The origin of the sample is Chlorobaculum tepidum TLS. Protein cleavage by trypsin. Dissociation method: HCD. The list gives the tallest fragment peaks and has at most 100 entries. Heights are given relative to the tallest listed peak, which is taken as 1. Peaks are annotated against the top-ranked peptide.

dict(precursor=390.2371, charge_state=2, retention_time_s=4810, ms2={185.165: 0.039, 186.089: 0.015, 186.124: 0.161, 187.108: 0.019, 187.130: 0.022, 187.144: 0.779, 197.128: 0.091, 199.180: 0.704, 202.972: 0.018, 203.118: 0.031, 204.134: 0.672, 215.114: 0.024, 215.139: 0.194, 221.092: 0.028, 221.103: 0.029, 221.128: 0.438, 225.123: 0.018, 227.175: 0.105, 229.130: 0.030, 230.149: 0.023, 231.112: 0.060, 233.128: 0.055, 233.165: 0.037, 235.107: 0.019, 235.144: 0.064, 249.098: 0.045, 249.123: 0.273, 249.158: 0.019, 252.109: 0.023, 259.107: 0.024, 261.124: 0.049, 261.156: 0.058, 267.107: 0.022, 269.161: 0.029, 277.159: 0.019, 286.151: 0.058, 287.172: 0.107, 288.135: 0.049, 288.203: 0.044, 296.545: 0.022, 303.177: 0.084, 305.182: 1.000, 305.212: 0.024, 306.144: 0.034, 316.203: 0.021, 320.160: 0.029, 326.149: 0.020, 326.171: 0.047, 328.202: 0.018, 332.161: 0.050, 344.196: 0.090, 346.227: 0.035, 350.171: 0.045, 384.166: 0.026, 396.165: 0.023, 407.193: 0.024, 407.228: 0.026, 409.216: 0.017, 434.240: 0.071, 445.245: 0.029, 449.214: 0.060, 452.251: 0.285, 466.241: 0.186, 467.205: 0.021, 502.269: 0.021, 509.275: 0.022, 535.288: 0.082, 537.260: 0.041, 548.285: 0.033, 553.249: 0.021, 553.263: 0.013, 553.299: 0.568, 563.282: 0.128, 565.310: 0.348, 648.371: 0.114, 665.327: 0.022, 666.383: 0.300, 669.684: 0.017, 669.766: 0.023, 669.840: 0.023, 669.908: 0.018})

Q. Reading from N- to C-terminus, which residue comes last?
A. Residue: lysine (K).

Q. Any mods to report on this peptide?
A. No, none to report.

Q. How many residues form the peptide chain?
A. 7 residues in total.

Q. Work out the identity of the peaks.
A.
204.134: y2
305.182: y3
452.251: y4
553.299: y5
666.383: y6
227.175: b2
186.124: y2-H2O
187.108: y2-NH3
287.172: y3-H2O
434.240: y4-H2O
535.288: y5-H2O
648.371: y6-H2O
199.180: a2
187.144: int. LT-CO
197.128: int. LT-H2O
215.139: int. LT
221.128: int. TF-CO
231.112: int. TF-H2O
249.123: int. TF
288.135: int. FTG-H2O
306.144: int. FTG
332.161: int. TFT-H2O
350.171: int. TFT
407.193: int. TFTG

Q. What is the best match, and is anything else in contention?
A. ILTFTGK 0.99

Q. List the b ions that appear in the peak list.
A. b2.

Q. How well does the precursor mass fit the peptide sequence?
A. The error is +1.0 ppm relative to the theoretical m/z of 390.2367.

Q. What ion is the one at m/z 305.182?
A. The ion observed at m/z 305.182 is y3. It represents the last 3 residues (TGK), charge 1+.

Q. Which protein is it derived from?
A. Putative arsenical pump-driving ATPase (CT1945, Q46366), residues 3 to 9.